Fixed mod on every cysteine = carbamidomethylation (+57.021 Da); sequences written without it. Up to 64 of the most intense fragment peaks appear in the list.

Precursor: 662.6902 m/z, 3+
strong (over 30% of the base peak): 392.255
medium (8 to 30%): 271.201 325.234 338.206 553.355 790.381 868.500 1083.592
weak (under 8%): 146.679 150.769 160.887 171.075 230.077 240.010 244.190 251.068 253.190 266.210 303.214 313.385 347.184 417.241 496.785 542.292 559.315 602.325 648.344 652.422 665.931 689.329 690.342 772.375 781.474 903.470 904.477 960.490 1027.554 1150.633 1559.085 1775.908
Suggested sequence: [Carbamyl]-FRLDNTLGGTSEVIHRK
Estimated probability: 99%
Modifications: carbamylation on the N-terminus | Monoisotopic mass: 1985.0443 Da | Explained intensity: 31% | From protein: Paired amphipathic helix protein Sin3a (SIN3A, Q96ST3) | Neutral mass: 1985.049 Da
Assigned peaks:
mz,ion
303.214,y2
347.184,b2
542.292,y10 2+
553.355,y4
652.422,y5
689.329,b5
772.375,b6-H2O
781.474,y6
790.381,b6
868.500,y7
903.470,b7
960.490,b8
1083.592,y10

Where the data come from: This sample is of Homo sapiens origin. Recorded for this sample: strain: U2OS; extract: His10-SUMO-2 conjugate purification (denaturing). The digestion used trypsin. These are HCD spectra.